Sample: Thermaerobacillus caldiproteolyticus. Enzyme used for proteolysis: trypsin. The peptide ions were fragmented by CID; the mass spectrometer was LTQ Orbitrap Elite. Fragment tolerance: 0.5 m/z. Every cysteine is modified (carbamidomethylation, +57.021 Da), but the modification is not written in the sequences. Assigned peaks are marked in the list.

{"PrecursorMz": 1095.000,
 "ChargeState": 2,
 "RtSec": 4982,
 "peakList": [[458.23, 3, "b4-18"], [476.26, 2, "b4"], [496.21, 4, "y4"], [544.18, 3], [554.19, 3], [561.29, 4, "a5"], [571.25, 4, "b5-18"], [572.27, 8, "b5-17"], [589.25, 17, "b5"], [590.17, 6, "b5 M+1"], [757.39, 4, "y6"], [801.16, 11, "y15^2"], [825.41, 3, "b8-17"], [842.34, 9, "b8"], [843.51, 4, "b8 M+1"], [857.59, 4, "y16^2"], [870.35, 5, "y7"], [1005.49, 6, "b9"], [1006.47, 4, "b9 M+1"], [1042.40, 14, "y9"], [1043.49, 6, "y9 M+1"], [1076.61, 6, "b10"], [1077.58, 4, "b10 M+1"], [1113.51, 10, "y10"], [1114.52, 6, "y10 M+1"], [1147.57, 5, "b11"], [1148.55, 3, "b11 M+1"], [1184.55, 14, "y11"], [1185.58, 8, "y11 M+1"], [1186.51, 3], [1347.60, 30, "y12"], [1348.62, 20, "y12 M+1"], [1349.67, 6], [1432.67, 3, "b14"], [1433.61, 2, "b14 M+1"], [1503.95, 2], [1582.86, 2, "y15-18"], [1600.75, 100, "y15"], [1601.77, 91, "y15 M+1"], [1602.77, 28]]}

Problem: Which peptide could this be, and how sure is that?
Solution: METNIPGVYAAGDICTYEGK [confident, 99%]

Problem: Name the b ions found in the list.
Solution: b4, b5, b8, b9, b10, b11 and b14.

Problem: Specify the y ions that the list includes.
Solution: y4, y6, y7, y9, y10, y11, y12, y15 and y16.

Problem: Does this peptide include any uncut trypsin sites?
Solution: No, none.

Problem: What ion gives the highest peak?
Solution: The identity of the m/z 1600.75 peak is y15: the last 15 residues (PGVYAAGDICTYEGK), charge 1+.